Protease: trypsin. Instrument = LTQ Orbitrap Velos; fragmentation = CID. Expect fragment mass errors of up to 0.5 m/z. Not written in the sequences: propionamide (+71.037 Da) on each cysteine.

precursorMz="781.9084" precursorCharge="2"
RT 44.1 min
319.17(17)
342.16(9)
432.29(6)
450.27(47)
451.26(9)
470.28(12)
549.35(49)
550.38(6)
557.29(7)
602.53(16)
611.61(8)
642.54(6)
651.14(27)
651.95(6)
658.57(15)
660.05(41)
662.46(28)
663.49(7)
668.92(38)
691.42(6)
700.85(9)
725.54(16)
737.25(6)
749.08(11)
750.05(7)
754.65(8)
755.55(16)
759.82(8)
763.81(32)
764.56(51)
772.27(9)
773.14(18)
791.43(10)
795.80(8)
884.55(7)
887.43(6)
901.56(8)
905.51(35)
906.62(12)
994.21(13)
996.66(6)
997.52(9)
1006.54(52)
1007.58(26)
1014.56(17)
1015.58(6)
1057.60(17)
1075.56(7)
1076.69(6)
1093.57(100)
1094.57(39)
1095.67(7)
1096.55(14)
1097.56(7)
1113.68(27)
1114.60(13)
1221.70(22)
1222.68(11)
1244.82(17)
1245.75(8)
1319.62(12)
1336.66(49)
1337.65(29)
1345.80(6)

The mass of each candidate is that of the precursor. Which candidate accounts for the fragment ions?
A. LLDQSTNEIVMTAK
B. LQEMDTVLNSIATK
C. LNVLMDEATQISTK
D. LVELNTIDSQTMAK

A, which is LLDQSTNEIVMTAK. The b and y ions that match come to 23 for A, 4 for B, 1 for C and 8 for D.

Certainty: 99%
Peak annotations: y_3 +TAK at 319.17 | y_4 +M at 450.27 | y_5 +V at 549.35 | y_6 +I at 662.46 | y_7 +E at 791.43 | y_8 +N at 905.51 | y_9 +T at 1006.54 | y_10 +S at 1093.57 | y_11 +Q at 1221.70 | y_11++ at 611.61 | y_12 +D at 1336.66 | y_12++ at 668.92 | y_13++ +L at 725.54 | b_3 +LLD at 342.16 | b_4 +Q at 470.28 | b_5 +S at 557.29 | b_6 +T at 658.57 | b_8 +NE at 901.56 | b_9 +I at 1014.56 | b_10 +V at 1113.68 | b_12 +MT at 1345.80 | y_4-H2O at 432.29 | y_8-H2O at 887.43 | y_10-H2O at 1075.56 | y_11-H2O++ at 602.53 | y_12-NH3 at 1319.62 | y_12-H2O++ at 660.05 | b_8-NH3 at 884.55 | b_9-H2O at 996.66 | b_9-NH3 at 997.52 | b_10-NH3 at 1096.55 | precursor-H2O++ at 773.14 | y_4 isotope at 451.26 | y_5 isotope at 550.38 | y_6 isotope at 663.49 | y_8 isotope at 906.62 | y_9 isotope at 1007.58 | b_9 isotope at 1015.58 | y_10-H2O isotope at 1076.69 | y_10 isotope at 1094.57 | b_10-NH3 isotope at 1097.56 | b_10 isotope at 1114.60 | y_11 isotope at 1222.68 | y_12 isotope at 1337.65